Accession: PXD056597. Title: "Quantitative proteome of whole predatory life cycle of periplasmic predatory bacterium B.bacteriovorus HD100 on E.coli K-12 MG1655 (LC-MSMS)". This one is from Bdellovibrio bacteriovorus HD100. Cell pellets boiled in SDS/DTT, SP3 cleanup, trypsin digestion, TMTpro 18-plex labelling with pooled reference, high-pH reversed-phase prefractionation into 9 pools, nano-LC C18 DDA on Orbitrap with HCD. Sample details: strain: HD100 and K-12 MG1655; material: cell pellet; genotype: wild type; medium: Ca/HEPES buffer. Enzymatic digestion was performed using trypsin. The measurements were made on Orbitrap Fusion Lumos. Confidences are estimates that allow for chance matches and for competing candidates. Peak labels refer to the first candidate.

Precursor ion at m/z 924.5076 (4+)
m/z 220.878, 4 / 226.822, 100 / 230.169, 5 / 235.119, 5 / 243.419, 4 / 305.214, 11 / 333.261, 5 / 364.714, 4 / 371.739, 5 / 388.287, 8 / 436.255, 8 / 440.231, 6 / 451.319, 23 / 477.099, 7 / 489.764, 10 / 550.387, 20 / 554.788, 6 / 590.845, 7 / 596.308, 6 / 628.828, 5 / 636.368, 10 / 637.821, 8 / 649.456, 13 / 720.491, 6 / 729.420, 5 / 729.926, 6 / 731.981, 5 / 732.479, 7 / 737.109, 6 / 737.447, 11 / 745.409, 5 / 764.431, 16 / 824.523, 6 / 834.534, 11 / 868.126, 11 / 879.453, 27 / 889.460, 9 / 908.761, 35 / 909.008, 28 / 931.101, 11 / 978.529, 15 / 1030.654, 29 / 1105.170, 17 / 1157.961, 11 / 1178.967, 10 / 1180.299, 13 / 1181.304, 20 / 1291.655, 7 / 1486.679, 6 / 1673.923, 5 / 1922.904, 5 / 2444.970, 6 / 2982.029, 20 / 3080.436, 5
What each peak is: 1030.654 (y(7)); 879.453 (b(5)); 451.319 (y(1)); 550.387 (y(2)); 1105.170 (y(15)^2); 764.431 (b(4)); 978.529 (b(6)); 649.456 (y(3)); 834.534 (y(5)); 737.447 (y(15)^3+i); 305.214 (whole tag); 636.368 (b(3)); 436.255 (b(1)); 732.479 (y(8)^2+i); 824.523 (y(10)^2); 737.109 (y(15)^3); 1486.679 (b(10)); 720.491 (y(4)); 731.981 (y(8)^2)
Top hit: (tmtpro)-MSLQDVETMM(ox)PHDLVNAK(tmtpro)PVNAVVK(tmtpro) - 50%; or (tmtpro)-MSLQDVETM(ox)MPHDLVNAK(tmtpro)PVNAVVK(tmtpro) - 45%
Protein: DNA-directed RNA polymerase subunit beta (rpoB, Q6MJ09); Taxon: Bdellovibrio bacteriovorus; Measured neutral mass: 3694.001 Da